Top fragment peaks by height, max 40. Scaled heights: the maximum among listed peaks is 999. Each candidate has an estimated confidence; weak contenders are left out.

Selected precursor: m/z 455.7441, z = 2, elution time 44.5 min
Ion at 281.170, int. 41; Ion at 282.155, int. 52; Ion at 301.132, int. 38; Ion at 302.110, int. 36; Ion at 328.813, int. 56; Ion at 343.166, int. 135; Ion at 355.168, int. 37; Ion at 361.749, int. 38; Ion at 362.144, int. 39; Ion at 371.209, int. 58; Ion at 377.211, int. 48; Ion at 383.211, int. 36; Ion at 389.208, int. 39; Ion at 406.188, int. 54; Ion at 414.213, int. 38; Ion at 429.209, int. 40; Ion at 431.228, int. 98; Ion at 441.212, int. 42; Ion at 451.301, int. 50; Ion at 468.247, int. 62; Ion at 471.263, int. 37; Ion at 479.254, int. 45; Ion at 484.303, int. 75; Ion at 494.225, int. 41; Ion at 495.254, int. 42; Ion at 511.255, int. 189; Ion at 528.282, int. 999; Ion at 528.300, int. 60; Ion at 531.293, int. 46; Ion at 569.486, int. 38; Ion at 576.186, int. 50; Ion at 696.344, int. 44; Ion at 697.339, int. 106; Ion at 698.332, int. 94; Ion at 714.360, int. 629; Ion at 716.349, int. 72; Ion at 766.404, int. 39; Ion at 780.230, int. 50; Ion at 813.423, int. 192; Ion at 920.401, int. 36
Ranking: {"PVWPAQGR": 0.99}
Formula: C42H63N13O10
Theoretical neutral mass: 909.4821 Da
Precursor mass error: -9.3 ppm
Explained intensity: 62%
Cleavages seen: 4 of 7
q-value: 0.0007
Cleavage: one end was not made by the enzyme
Stretches of unproven order: A5-R8
What each peak is:
Ion at 281.170, int. 41 "none"; Ion at 282.155, int. 52 "none"; Ion at 301.132, int. 38 "none"; Ion at 302.110, int. 36 "none"; Ion at 328.813, int. 56 "none"; Ion at 343.166, int. 135 "y3-NH3"; Ion at 355.168, int. 37 "none"; Ion at 361.749, int. 38 "none"; Ion at 362.144, int. 39 "none"; Ion at 371.209, int. 58 "none"; Ion at 377.211, int. 48 "none"; Ion at 383.211, int. 36 "b3"; Ion at 389.208, int. 39 "none"; Ion at 406.188, int. 54 "none"; Ion at 414.213, int. 38 "y4-NH3"; Ion at 429.209, int. 40 "none"; Ion at 431.228, int. 98 "y4"; Ion at 441.212, int. 42 "none"; Ion at 451.301, int. 50 "none"; Ion at 468.247, int. 62 "none"; Ion at 471.263, int. 37 "none"; Ion at 479.254, int. 45 "none"; Ion at 484.303, int. 75 "none"; Ion at 494.225, int. 41 "none"; Ion at 495.254, int. 42 "none"; Ion at 511.255, int. 189 "y5-NH3"; Ion at 528.282, int. 999 "y5"; Ion at 528.300, int. 60 "none"; Ion at 531.293, int. 46 "none"; Ion at 569.486, int. 38 "none"; Ion at 576.186, int. 50 "none"; Ion at 696.344, int. 44 "none"; Ion at 697.339, int. 106 "y6-NH3"; Ion at 698.332, int. 94 "none"; Ion at 714.360, int. 629 "y6"; Ion at 716.349, int. 72 "none"; Ion at 766.404, int. 39 "none"; Ion at 780.230, int. 50 "none"; Ion at 813.423, int. 192 "y7"; Ion at 920.401, int. 36 "none"

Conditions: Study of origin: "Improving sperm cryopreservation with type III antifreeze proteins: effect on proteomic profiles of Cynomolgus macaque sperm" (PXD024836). Conditions of this sample: organism: Macaca fascicularis; material: sperm. Proteins were cut into peptides with trypsin. The data come from timsTOF Pro.